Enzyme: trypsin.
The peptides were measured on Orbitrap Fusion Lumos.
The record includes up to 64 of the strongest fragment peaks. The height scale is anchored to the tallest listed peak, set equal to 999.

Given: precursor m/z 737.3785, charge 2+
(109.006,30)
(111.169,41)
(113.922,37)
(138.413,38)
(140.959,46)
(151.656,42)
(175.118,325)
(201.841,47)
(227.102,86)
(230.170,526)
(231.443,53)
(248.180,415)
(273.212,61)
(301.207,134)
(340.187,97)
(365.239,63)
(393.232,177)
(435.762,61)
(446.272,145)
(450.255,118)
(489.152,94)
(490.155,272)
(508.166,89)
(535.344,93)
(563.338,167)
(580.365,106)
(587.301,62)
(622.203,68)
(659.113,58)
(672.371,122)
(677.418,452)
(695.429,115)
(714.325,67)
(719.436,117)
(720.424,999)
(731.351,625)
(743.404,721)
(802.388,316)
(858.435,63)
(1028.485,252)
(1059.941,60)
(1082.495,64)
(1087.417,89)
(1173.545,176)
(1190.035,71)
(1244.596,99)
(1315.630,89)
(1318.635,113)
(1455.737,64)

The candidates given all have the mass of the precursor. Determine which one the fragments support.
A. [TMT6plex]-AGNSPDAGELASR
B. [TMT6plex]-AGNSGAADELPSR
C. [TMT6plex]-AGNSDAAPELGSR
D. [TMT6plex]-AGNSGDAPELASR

Option: D; peptide: [TMT6plex]-AGNSGDAPELASR.

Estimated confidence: 99%
Labelled peaks:
175.118	y1
230.170	tag ion
273.212	a1
301.207	b1
340.187	int PEL
446.272	y4
672.371	y6
714.325	b6-NH3
731.351	b6
743.404	y7
802.388	b7
858.435	y8
1028.485	b9
1173.545	y12